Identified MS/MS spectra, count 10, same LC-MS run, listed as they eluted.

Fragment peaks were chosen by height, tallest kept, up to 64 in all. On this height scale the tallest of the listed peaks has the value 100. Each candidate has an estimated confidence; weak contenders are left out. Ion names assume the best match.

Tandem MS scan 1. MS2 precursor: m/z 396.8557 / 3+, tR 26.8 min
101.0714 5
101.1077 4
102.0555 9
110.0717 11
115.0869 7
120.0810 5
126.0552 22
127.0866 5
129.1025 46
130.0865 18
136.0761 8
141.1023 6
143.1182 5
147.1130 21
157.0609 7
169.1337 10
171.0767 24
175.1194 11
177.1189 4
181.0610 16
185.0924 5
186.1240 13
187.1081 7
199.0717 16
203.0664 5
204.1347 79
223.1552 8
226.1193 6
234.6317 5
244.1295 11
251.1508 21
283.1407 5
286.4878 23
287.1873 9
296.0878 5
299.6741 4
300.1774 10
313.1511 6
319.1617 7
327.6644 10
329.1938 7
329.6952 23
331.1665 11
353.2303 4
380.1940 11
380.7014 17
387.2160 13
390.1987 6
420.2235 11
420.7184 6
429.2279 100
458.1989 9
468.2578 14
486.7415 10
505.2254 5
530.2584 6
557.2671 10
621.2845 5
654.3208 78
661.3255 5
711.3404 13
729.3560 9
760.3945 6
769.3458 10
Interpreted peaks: {"101.1077": "imm. K", "102.0555": "a1", "129.1025": "y1-H2O", "130.0865": "y1-NH3", "147.1130": "y1", "186.1240": "y2-H2O", "187.1081": "y2-NH3", "199.0717": "b2-H2O", "204.1347": "y2", "286.4878": "y8³⁺", "319.1617": "y3", "331.1665": "y6²⁺", "353.2303": "PVR internal", "380.7014": "y7²⁺", "390.1987": "y4", "420.2235": "y8-H2O²⁺", "420.7184": "y8-NH3²⁺", "429.2279": "y8²⁺", "458.1989": "RDAD internal", "468.2578": "DPVR internal", "486.7415": "y9²⁺", "505.2254": "y5", "530.2584": "y10²⁺", "654.3208": "PVRDAD internal", "661.3255": "y6", "760.3945": "y7"}
ID: ESDPVRDADGK (prob. 0.99)
Matched intensity: 60% | Protein match: Serine protease inhibitor Kazal-type 5 (SPINK5, Q9NQ38) | Order not shown by the fragments: none

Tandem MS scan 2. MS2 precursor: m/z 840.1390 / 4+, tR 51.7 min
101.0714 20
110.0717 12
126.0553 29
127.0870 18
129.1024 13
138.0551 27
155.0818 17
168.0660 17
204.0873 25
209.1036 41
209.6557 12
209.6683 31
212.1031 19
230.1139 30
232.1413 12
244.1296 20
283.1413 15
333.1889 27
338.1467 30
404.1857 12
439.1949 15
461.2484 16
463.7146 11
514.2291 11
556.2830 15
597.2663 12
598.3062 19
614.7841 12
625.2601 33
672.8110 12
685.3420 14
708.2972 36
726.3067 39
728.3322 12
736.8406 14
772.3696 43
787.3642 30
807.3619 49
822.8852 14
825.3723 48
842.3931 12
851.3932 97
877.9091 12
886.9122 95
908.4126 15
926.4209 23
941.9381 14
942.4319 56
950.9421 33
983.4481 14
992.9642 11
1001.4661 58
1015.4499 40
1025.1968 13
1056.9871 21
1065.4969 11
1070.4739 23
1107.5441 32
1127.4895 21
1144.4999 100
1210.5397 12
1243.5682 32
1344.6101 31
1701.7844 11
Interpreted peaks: {"101.0714": "imm. Q", "110.0717": "imm. H", "209.1036": "b2", "212.1031": "TQ-H2O internal", "230.1139": "TQ internal", "232.1413": "y2", "333.1889": "y3", "338.1467": "b3", "404.1857": "b8-H2O²⁺", "439.1949": "b4", "461.2484": "y4", "463.7146": "b9²⁺", "597.2663": "a6", "598.3062": "y5", "625.2601": "b6", "672.8110": "y12²⁺", "685.3420": "y6", "708.2972": "b7-H2O", "726.3067": "b7", "728.3322": "y13-NH3²⁺", "736.8406": "y13²⁺", "772.3696": "y7", "787.3642": "y14²⁺", "807.3619": "b8-H2O", "822.8852": "y15²⁺", "825.3723": "b8", "842.3931": "y16-H2O²⁺", "851.3932": "y16²⁺", "877.9091": "y17-H2O²⁺", "886.9122": "y17²⁺", "908.4126": "b9-H2O", "926.4209": "b9", "941.9381": "y18-H2O²⁺", "942.4319": "y18-NH3²⁺", "950.9421": "y18²⁺", "983.4481": "b10", "1001.4661": "y19²⁺", "1015.4499": "y9", "1056.9871": "y20-NH3²⁺", "1065.4969": "y20²⁺", "1070.4739": "b11", "1127.4895": "b12", "1144.4999": "y10", "1210.5397": "b13-H2O", "1243.5682": "y11", "1344.6101": "y12", "1701.7844": "y16"}
ID: AHQ[+0.9840]TGETVTGSGTQTQAGATQTVEQDSSHQTGR (prob. 0.99)
Matched intensity: 81% | Protein match: Cornulin (CRNN, Q9UBG3) | Order not shown by the fragments: A1-H2, G5-E6, Q25-D26, G32-R33

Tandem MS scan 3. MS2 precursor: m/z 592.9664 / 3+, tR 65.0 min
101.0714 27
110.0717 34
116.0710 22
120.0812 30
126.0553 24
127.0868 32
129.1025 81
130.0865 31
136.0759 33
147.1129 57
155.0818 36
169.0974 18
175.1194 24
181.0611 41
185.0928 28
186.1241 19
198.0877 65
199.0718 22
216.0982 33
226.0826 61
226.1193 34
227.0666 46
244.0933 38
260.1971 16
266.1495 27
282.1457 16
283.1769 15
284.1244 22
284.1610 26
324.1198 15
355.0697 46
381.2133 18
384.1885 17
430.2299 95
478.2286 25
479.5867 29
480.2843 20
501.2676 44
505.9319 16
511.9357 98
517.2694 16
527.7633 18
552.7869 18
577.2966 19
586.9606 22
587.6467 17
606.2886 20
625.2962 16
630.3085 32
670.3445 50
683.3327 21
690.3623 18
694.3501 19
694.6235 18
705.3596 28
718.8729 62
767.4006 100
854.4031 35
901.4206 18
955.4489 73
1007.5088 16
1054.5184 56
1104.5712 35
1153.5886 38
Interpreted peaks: {"101.0714": "a1", "110.0717": "imm. H", "127.0868": "PG-CO internal", "129.1025": "y1-H2O", "130.0865": "y1-NH3", "147.1129": "y1", "155.0818": "PG internal", "169.0974": "AP internal", "185.0928": "PS internal", "216.0982": "a2", "226.0826": "b2-H2O", "226.1193": "APG internal", "227.0666": "b2-NH3", "244.0933": "b2", "266.1495": "PSV-H2O internal", "282.1457": "PPS internal", "284.1244": "PGE internal", "284.1610": "PSV internal", "324.1198": "b3-NH3", "381.2133": "PPSV internal", "384.1885": "y7²⁺", "430.2299": "y4", "478.2286": "y9²⁺", "479.5867": "y14³⁺", "480.2843": "PPSVV internal", "501.2676": "y5", "511.9357": "y15³⁺", "527.7633": "y10²⁺", "577.2966": "y11²⁺", "586.9606": "precursor-H2O³⁺", "606.2886": "b6-H2O", "630.3085": "y6", "670.3445": "y13²⁺", "705.3596": "b7-H2O", "718.8729": "y14²⁺", "767.4006": "y15²⁺", "854.4031": "y8", "955.4489": "y9", "1054.5184": "y10", "1153.5886": "y11"}
ID: QDPPSVVVTSHQ[+0.9840]APGEK (prob. 0.99)
Matched intensity: 73% | Protein match: Zinc-alpha-2-glycoprotein (AZGP1, P25311) | Order not shown by the fragments: Q1-D2, S5-V6, P14-E16

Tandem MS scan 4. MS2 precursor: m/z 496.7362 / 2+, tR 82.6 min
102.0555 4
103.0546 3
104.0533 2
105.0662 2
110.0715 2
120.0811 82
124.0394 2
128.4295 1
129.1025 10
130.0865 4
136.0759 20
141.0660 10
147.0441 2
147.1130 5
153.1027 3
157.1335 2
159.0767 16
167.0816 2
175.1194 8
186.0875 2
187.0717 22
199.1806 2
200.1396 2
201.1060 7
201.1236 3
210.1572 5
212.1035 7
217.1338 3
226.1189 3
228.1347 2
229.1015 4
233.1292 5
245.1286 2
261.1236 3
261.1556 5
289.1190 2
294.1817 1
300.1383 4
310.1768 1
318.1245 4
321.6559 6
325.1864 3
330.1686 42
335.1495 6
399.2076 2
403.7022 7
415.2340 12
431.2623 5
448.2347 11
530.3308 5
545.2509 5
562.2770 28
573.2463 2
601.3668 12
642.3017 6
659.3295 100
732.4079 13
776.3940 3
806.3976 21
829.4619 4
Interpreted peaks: {"120.0811": "imm. F", "159.0767": "a2", "175.1194": "y1", "187.0717": "b2", "200.1396": "NL-CO internal", "212.1035": "PN internal", "217.1338": "FP-CO internal", "228.1347": "NL internal", "245.1286": "FP internal", "318.1245": "y2-NH3", "321.6559": "y5-NH3²⁺", "325.1864": "PNL internal", "330.1686": "y5²⁺", "335.1495": "y2", "403.7022": "y6²⁺", "448.2347": "y3", "545.2509": "y4-NH3", "562.2770": "y4", "642.3017": "y5-NH3", "659.3295": "y5", "806.3976": "y6"}
ID: GQ[+0.9840]FPNLC[+57.0215]R (prob. 0.99)
Matched intensity: 68% | Protein match: Lactotransferrin (LTF, P02788) | Order not shown by the fragments: G1-Q2

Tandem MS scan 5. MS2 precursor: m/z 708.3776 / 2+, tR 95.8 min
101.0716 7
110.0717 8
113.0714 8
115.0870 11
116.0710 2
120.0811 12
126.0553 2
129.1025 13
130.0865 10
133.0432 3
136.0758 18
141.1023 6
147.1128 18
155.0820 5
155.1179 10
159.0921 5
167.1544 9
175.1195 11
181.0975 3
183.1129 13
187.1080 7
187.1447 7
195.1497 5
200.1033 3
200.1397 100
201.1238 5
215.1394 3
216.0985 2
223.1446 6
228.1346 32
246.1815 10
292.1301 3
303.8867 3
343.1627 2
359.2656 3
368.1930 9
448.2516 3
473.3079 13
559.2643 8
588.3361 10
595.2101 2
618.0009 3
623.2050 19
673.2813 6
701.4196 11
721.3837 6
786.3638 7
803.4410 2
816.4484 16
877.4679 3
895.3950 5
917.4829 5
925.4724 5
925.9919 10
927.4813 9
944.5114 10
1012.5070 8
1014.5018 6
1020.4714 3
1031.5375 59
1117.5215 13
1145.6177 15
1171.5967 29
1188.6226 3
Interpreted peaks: {"101.0716": "imm. Q", "129.1025": "y1-H2O", "130.0865": "y1-NH3", "147.1128": "y1", "200.1397": "a2", "216.0985": "SQ internal", "228.1346": "b2", "246.1815": "y2", "343.1627": "LDN internal", "359.2656": "y3", "368.1930": "b3-NH3", "473.3079": "y4", "588.3361": "y5", "701.4196": "y6", "816.4484": "y7", "927.4813": "y8-NH3", "944.5114": "y8", "1014.5018": "y9-NH3", "1031.5375": "y9", "1171.5967": "y10-NH3", "1188.6226": "y10"}
ID: NIR[+0.9840]SQDLDNIVK (prob. 0.99)
Matched intensity: 56% | Protein match: Sciellin (SCEL, O95171) | Order not shown by the fragments: N1-I2

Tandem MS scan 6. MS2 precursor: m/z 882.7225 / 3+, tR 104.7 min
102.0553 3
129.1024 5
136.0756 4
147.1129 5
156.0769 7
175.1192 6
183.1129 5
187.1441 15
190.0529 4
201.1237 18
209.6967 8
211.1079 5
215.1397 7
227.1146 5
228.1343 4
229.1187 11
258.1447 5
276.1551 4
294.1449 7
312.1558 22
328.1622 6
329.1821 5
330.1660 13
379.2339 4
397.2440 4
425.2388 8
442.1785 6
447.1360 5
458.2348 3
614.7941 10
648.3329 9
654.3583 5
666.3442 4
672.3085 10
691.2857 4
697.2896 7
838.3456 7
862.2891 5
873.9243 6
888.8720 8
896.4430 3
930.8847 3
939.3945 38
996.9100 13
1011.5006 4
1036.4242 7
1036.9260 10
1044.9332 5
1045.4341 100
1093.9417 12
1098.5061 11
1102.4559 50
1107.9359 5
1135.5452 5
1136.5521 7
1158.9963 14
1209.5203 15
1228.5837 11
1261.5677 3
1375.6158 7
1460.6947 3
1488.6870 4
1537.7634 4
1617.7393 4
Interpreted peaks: {"102.0553": "a1", "175.1192": "y1", "187.1441": "TI-CO internal", "201.1237": "a2", "211.1079": "b2-H2O", "215.1397": "TI internal", "228.1343": "IN internal", "229.1187": "b2", "312.1558": "b3-H2O", "329.1821": "TIN internal", "330.1660": "b3", "425.2388": "b4-H2O", "614.7941": "y8²⁺", "672.3085": "y9²⁺", "838.3456": "y12²⁺", "888.8720": "y13²⁺", "930.8847": "y14-NH3²⁺", "939.3945": "y14²⁺", "996.9100": "y15²⁺", "1036.4242": "y16-H2O²⁺", "1036.9260": "y16-NH3²⁺", "1045.4341": "y16²⁺", "1093.9417": "y17-NH3²⁺", "1102.4559": "y17²⁺", "1158.9963": "y18²⁺", "1209.5203": "y19²⁺", "1228.5837": "y8"}
ID: EVTINPDTTC[+57.0215]GN[+0.9840]DWVC[+57.0215]EHRWR (prob. 0.99)
Matched intensity: 69% | Order not shown by the fragments: E1-V2, C10-N12, W14-W20

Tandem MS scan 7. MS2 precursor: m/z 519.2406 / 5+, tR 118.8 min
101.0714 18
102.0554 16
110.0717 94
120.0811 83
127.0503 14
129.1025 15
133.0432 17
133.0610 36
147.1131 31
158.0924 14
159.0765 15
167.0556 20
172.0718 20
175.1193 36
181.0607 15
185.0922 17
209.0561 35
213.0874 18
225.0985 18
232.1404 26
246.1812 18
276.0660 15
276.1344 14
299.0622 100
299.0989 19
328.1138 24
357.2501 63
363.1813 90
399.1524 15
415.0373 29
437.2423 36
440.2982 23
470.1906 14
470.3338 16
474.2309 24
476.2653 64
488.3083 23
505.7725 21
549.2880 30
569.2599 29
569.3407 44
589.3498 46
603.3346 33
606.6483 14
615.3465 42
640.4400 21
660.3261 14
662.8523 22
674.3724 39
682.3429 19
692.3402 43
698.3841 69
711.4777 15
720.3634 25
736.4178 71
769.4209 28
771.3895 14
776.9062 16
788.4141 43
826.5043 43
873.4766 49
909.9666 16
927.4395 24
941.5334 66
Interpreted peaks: {"101.0714": "imm. Q", "110.0717": "imm. H", "120.0811": "imm. F", "133.0432": "imm. C(cam)", "158.0924": "y1-NH3", "172.0718": "b2", "175.1193": "y1", "225.0985": "b3-H2O", "232.1404": "y2", "276.0660": "DC[+57.0215] internal", "363.1813": "y3", "437.2423": "y7²⁺", "476.2653": "y4", "505.7725": "y8²⁺", "549.2880": "y9²⁺", "589.3498": "y5", "606.6483": "y15³⁺", "662.8523": "y11²⁺", "692.3402": "y17³⁺", "720.3634": "y12²⁺", "736.4178": "y6", "776.9062": "y13²⁺", "873.4766": "y7"}
ID: NGADC[+57.0215]PC[+57.0215]HQLDNLSHHFLIMGR (prob. 0.99)
Matched intensity: 43% | Protein match: Secreted frizzled-related protein 1 (SFRP1, Q8N474) | Order not shown by the fragments: N1-G2, A3-C5, P6-C7, H8-Q9, N12-L13

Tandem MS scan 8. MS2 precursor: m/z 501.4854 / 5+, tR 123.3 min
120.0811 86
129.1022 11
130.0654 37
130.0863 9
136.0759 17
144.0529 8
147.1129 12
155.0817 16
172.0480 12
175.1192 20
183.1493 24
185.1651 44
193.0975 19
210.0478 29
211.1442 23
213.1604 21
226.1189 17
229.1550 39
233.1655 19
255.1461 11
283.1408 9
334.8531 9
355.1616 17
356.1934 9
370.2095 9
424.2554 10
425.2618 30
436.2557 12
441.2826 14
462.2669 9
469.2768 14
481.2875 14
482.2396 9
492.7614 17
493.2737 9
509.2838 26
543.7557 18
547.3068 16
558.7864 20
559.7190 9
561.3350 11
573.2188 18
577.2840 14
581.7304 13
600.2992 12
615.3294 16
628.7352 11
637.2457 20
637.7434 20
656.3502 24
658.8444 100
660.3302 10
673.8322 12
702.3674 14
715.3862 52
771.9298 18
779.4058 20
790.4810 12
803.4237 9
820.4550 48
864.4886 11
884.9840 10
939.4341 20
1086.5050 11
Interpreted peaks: {"175.1192": "y1", "185.1651": "a2", "213.1604": "b2", "226.1189": "PGA internal", "283.1408": "GPGA internal", "425.2618": "y3", "436.2557": "PGAPL internal", "441.2826": "a6", "469.2768": "b6", "492.7614": "y8-NH3²⁺", "547.3068": "y14³⁺", "558.7864": "y9²⁺", "577.2840": "PAHRD internal", "615.3294": "y10²⁺", "658.8444": "y11²⁺", "715.3862": "y12²⁺", "771.9298": "y13²⁺", "820.4550": "y14²⁺", "864.4886": "b11"}
ID: VLAAGGLGPGAPLISLDPAHRDHLR (prob. 0.90)
Matched intensity: 39% | Protein match: V-set and immunoglobulin domain-containing protein 10-like (VSIG10L, Q86VR7) | Order not shown by the fragments: V1-L2, A3-G6, L7-A11, D17-D22, H23-L24

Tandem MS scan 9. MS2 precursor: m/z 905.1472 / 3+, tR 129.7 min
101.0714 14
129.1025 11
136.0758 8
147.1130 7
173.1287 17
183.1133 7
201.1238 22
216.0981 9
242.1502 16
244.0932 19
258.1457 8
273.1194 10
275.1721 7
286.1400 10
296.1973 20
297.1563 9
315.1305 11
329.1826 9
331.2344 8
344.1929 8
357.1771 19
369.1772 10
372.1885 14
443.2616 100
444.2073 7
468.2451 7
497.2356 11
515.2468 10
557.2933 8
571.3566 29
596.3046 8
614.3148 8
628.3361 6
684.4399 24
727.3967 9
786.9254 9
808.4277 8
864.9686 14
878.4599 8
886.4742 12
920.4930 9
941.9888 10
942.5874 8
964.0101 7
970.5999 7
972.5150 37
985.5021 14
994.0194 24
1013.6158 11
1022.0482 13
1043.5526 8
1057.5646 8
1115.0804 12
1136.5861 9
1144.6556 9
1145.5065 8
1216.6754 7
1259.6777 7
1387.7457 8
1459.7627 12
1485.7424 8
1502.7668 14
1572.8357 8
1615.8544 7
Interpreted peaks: {"101.0714": "imm. Q", "129.1025": "y1-H2O", "147.1130": "y1", "173.1287": "a2", "183.1133": "b2-H2O", "201.1238": "b2", "216.0981": "SQ internal", "242.1502": "LQ internal", "244.0932": "QD internal", "258.1457": "y2-NH3", "273.1194": "SQG internal", "275.1721": "y2", "286.1400": "DAV internal", "296.1973": "b3-H2O", "297.1563": "PAQ internal", "315.1305": "QDA internal", "329.1826": "y3-NH3", "357.1771": "LQD internal", "372.1885": "VSQG internal", "443.2616": "y4", "444.2073": "SLQD internal", "557.2933": "b5", "571.3566": "y5", "628.3361": "b6", "684.4399": "y6", "727.3967": "b7", "808.4277": "y14²⁺", "886.4742": "y16²⁺", "941.9888": "y17-NH3²⁺", "985.5021": "y18-NH3²⁺", "994.0194": "y18²⁺", "1013.6158": "y9", "1043.5526": "y19²⁺", "1136.5861": "y21²⁺", "1144.6556": "y10", "1259.6777": "y11", "1387.7457": "y12", "1485.7424": "y13-NH3", "1502.7668": "y13", "1615.8544": "y14"}
ID: LSLQDAVSQGVIDQDMATR[+0.9840]LKPAQK (prob. 0.98)
Matched intensity: 70% | Protein match: Desmoplakin (DSP, P15924) | Order not shown by the fragments: L1-S2, L3-Q4, S8-Q9, G10-V11, A17-R19, P22-A23

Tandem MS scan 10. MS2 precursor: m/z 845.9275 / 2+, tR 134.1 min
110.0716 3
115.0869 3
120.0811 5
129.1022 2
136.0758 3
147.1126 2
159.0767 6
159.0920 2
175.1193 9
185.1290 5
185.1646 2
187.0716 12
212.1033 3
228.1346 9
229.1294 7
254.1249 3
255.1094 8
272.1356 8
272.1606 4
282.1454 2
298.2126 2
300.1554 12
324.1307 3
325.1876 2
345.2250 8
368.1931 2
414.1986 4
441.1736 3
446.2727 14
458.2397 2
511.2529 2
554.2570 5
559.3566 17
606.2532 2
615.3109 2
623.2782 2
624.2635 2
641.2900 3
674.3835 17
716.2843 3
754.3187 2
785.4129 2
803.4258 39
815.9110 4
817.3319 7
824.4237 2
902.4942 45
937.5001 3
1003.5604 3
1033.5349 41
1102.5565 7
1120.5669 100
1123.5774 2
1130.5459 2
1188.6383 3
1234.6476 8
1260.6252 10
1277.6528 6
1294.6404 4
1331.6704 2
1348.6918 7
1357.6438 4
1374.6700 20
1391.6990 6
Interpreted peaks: {"159.0767": "a2", "175.1193": "y1", "185.1290": "AI internal", "187.0716": "b2", "228.1346": "IN internal", "272.1356": "NR[+0.9840] internal", "272.1606": "a3", "282.1454": "b3-H2O", "300.1554": "b3", "345.2250": "y3", "414.1986": "b4", "446.2727": "y4", "554.2570": "b5-NH3", "559.3566": "y5", "641.2900": "b6-NH3", "674.3835": "y6", "785.4129": "y7-H2O", "803.4258": "y7", "902.4942": "y8", "1033.5349": "y9", "1102.5565": "y10-H2O", "1120.5669": "y10", "1260.6252": "y11-NH3", "1277.6528": "y11", "1374.6700": "y12-NH3", "1391.6990": "y12"}
ID: DAINR[+0.9840]SMVEDITGLR (prob. 0.99)
Matched intensity: 77% | Protein match: Desmoplakin (DSP, P15924) | Order not shown by the fragments: D1-A2, G13-L14

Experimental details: Sample species: Homo sapiens. Experimental condition: material: stimulated saliva; extract: LysC and trypsin digest; method: nano-LC C18 reversed phase, Q Exactive HF, top12 DDA HCD. enzyme=trypsin. Spectra were acquired by HCD fragmentation.